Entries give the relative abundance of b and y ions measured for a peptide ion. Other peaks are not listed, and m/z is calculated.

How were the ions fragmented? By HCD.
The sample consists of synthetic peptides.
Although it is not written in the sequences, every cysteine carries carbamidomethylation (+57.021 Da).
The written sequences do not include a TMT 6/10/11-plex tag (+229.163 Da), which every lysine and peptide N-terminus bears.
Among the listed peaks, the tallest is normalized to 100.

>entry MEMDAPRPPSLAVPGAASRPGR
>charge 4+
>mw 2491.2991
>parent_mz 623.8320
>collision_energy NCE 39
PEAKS
175.119; 13 <y1>
286.667; 2 <y5++>
329.193; 18 <y3>
361.211; 9 <b1>
434.741; 98 <y9++>
478.272; 18 <y15+++>
484.275; 7 <y10++>
490.253; 13 <b2>
519.794; 7 <y11++>
530.759; 24 <b7++>
562.657; 4 <y17+++>
572.326; 4 <y5>
576.336; 4 <y12++>
586.336; 100 <y18+++>
624.678; 2 <y19+++>
643.363; 4 <y6>
668.378; 20 <y14++>
671.328; 24 <b10++>
711.372; 9 <y21+++>
716.905; 44 <y15++>
722.045; 2 <b19+++>
727.870; 31 <b11++>
736.321; 82 <b4>
754.396; 18 <b20+++>
763.389; 67 <b12++>
771.422; 7 <y8>
773.403; 4 <b21+++>
807.358; 16 <b5>
812.923; 22 <b13++>
868.475; 40 <y9>

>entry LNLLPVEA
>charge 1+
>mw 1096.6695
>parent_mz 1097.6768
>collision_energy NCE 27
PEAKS
343.254; 4 <b1>
415.219; 4 <y4>
457.297; 6 <b2>
528.303; 1 <y5>
570.381; 25 <b3>
683.465; 100 <b4>
780.518; 2 <b5>
879.586; 7 <b6>
1008.629; 9 <b7>

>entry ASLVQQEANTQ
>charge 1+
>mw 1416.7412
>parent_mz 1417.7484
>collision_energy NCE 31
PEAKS
147.076; 1 <y1>
248.124; 2 <y2>
301.207; 19 <b1>
388.239; 34 <b2>
501.323; 89 <b3>
562.247; 1 <y5>
600.392; 100 <b4>
690.305; 2 <y6>
728.450; 84 <b5>
818.364; 3 <y7>
856.509; 63 <b6>
985.552; 89 <b7>
1056.589; 47 <b8>
1170.632; 39 <b9>
1271.679; 16 <b10>

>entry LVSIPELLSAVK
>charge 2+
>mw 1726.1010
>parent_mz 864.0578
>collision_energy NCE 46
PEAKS
343.254; 96 <b1>
376.276; 41 <y1>
442.323; 72 <b2>
475.344; 18 <y2>
529.355; 100 <b3>
546.381; 13 <y3>
633.413; 18 <y4>
642.439; 19 <b4>
746.497; 6 <y5>
859.581; 4 <y6>
868.534; 8 <b6>
981.618; 2 <b7>
1085.677; 6 <y8>